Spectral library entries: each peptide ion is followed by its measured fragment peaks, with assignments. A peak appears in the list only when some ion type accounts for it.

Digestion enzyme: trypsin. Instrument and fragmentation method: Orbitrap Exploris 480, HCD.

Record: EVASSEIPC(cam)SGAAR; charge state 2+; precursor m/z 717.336
MZ=102.055|INT=67 [a1]
MZ=131.081|INT=73 [internal AS-CO]
MZ=159.076|INT=77 [internal AS]
MZ=171.112|INT=48 [internal VA]
MZ=175.118|INT=112 [y1]
MZ=199.071|INT=72 [internal SE-H2O]
MZ=201.123|INT=790 [a2]
MZ=211.107|INT=135 [b2-H2O]
MZ=217.081|INT=92 [internal SE]
MZ=229.118|INT=482 [b2]
MZ=243.133|INT=38 [internal EI]
MZ=246.156|INT=39 [y2]
MZ=282.144|INT=259 [b3-H2O]
MZ=286.103|INT=84 [internal SSE-H2O]
MZ=300.155|INT=189 [b3]
MZ=304.113|INT=97 [internal SSE]
MZ=330.166|INT=60 [internal SEI]
MZ=359.668|INT=200 [y7++]
MZ=369.176|INT=294 [b4-H2O]
MZ=374.213|INT=59 [y4]
MZ=375.150|INT=148 [internal ASSE]
MZ=387.187|INT=103 [b4]
MZ=416.210|INT=51 [y8++]
MZ=417.198|INT=58 [internal SSEI]
MZ=456.208|INT=90 [b5-H2O]
MZ=461.243|INT=85 [y5]
MZ=474.219|INT=49 [b5]
MZ=575.265|INT=42 [a6]
MZ=585.250|INT=249 [b6-H2O]
MZ=603.260|INT=241 [b6]
MZ=621.275|INT=88 [y6]
MZ=698.333|INT=63 [b7-H2O]
MZ=701.300|INT=79 [y7-NH3]
MZ=831.412|INT=680 [y8]
MZ=960.451|INT=999 [y9]
MZ=1029.479|INT=41 [y10-H2O]
MZ=1047.487|INT=608 [y10]
MZ=1116.509|INT=38 [y11-H2O]
MZ=1134.519|INT=722 [y11]
MZ=1205.558|INT=775 [y12]
Confidence: confident, 99%

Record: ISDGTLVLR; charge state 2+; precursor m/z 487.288
MZ=112.087|INT=39 [immonium R-NH3]
MZ=173.128|INT=279 [a2]
MZ=175.119|INT=241 [y1]
MZ=201.123|INT=218 [b2]
MZ=288.203|INT=43 [y2]
MZ=387.273|INT=59 [y3]
MZ=500.355|INT=83 [y4]
MZ=601.404|INT=62 [y5]
MZ=658.425|INT=327 [y6]
MZ=755.447|INT=33 [y7-H2O]
MZ=773.450|INT=624 [y7]
MZ=842.470|INT=210 [y8-H2O]
MZ=860.482|INT=999 [y8]
Confidence: confident, 99%

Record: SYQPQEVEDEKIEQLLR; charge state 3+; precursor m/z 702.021
MZ=101.071|INT=449 [immonium Q]
MZ=102.055|INT=21 [immonium E]
MZ=136.075|INT=100 [immonium Y]
MZ=175.119|INT=76 [y1]
MZ=198.123|INT=28 [internal QP-CO]
MZ=199.180|INT=18 [internal LL-CO]
MZ=223.107|INT=565 [a2]
MZ=226.118|INT=111 [internal QP]
MZ=227.175|INT=21 [internal LL]
MZ=251.102|INT=160 [b2]
MZ=258.109|INT=38 [internal QE]
MZ=288.203|INT=18 [y2]
MZ=292.129|INT=34 [internal YQ]
MZ=337.150|INT=42 [internal PQE-H2O]
MZ=355.160|INT=89 [internal PQE]
MZ=379.160|INT=73 [b3]
MZ=401.286|INT=24 [y3]
MZ=454.227|INT=37 [internal PQEV]
MZ=514.807|INT=41 [y8++]
MZ=529.347|INT=40 [y4]
MZ=572.323|INT=19 [y9++]
MZ=575.971|INT=88 [y14+++]
MZ=583.267|INT=22 [internal PQEVE]
MZ=627.836|INT=16 [y10-H2O++]
MZ=636.842|INT=62 [y10++]
MZ=658.389|INT=89 [y5]
MZ=686.377|INT=57 [y11++]
MZ=698.294|INT=39 [internal PQEVED]
MZ=741.892|INT=26 [y12-H2O++]
MZ=750.898|INT=89 [y12++]
MZ=771.473|INT=86 [y6]
MZ=805.919|INT=27 [y13-H2O++]
MZ=806.416|INT=72 [y13-NH3++]
MZ=814.926|INT=64 [y13++]
MZ=854.446|INT=39 [y14-H2O++]
MZ=854.948|INT=49 [y14-NH3++]
MZ=863.454|INT=999 [y14++]
MZ=899.571|INT=37 [y7]
MZ=918.480|INT=96 [y15-H2O++]
MZ=918.973|INT=236 [y15-NH3++]
MZ=927.486|INT=24 [y15++]
MZ=1028.609|INT=61 [y8]
MZ=1143.634|INT=58 [y9]
MZ=1272.676|INT=91 [y10]
MZ=1371.751|INT=51 [y11]
MZ=1500.787|INT=62 [y12]
Confidence: confident, 99%

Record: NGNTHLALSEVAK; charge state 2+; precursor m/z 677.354
MZ=101.107|INT=72 [immonium K]
MZ=102.055|INT=37 [immonium E]
MZ=110.071|INT=102 [immonium H]
MZ=129.102|INT=999 [y1-H2O]
MZ=130.086|INT=143 [y1-NH3]
MZ=147.113|INT=413 [y1]
MZ=172.072|INT=53 [b2]
MZ=200.139|INT=61 [y2-H2O]
MZ=201.122|INT=55 [y2-NH3]
MZ=218.149|INT=272 [y2]
MZ=286.113|INT=59 [b3]
MZ=317.218|INT=79 [y3]
MZ=387.160|INT=47 [b4]
MZ=484.282|INT=79 [y9++]
MZ=496.225|INT=50 [a5]
MZ=510.248|INT=50 [b10-H2O++]
MZ=519.253|INT=37 [b10++]
MZ=524.218|INT=97 [b5]
MZ=533.294|INT=80 [y5]
MZ=534.808|INT=43 [y10++]
MZ=535.310|INT=55 [y10++ iso1]
MZ=591.827|INT=45 [y11++]
MZ=609.312|INT=51 [a6]
MZ=637.305|INT=123 [b6]
MZ=646.371|INT=78 [y6]
MZ=668.347|INT=186 [prec-H2O++]
MZ=668.845|INT=563 [prec-NH3++]
MZ=708.343|INT=86 [b7]
MZ=717.413|INT=235 [y7]
MZ=804.403|INT=32 [b8-NH3]
MZ=821.429|INT=90 [b8]
MZ=908.458|INT=38 [b9]
MZ=1019.491|INT=69 [b10-H2O]
MZ=1020.480|INT=57 [b10-NH3]
MZ=1037.499|INT=147 [b10]
MZ=1068.604|INT=71 [y10]
MZ=1136.567|INT=101 [b11]
MZ=1207.596|INT=144 [b12]
Confidence: fairly confident, 90%